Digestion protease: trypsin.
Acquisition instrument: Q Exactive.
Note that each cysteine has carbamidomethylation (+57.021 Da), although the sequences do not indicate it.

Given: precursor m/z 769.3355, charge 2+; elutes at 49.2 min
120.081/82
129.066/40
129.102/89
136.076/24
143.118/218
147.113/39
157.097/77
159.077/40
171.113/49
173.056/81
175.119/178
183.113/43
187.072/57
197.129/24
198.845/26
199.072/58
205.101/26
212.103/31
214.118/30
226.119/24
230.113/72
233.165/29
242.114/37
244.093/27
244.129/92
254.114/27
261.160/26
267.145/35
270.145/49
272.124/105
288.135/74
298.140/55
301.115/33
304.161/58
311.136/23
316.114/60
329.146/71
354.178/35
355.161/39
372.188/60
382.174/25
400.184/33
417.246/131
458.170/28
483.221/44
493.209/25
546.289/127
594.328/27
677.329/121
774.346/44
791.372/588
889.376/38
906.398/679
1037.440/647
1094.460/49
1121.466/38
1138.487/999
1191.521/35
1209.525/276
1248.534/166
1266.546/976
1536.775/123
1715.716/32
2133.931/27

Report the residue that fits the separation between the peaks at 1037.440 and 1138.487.
Gap 101.047: threonine (T), residue mass 101.048.

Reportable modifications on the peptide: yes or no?
None to report.

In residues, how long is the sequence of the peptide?
14 residues.

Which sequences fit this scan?
DGVGATMDNMELER (99%)

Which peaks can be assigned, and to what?
1138.487 (y(9)+), 1266.546 (y(11)+), 906.398 (y(7)+), 1037.440 (y(8)+), 791.372 (y(6)+), 1209.525 (y(10)+), 175.119 (y(1)+), 1248.534 (y(11)-H2O+), 417.246 (y(3)+), 546.289 (y(4)+), 677.329 (y(5)+), 272.124 (b(3)+), 244.129 (a(3)+), 129.102 (int. GV-CO), 173.056 (b(2)+), 157.097 (int. GV), 230.113 (int. GAT), 329.146 (b(4)+), 372.188 (a(5)+), 304.161 (y(2)+), 483.221 (b(6)-H2O+), 774.346 (y(6)-NH3+), 129.066 (int. GA), 1121.466 (y(9)-NH3+), 889.376 (y(7)-NH3+), 1191.521 (y(10)-H2O+), 400.184 (b(5)+), 212.103 (int. GAT-H2O), 214.118 (int. GVG), 254.114 (b(3)-H2O+), 382.174 (b(5)-H2O+), 311.136 (b(4)-H2O+)

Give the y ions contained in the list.
y1, y2, y3, y4, y5, y6, y7, y8, y9, y10 and y11.

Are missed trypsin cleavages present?
Zero.

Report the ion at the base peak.
Peak m/z 1138.487 -> y(9)+: the last 9 residues (TMDNMELER), charge 1+.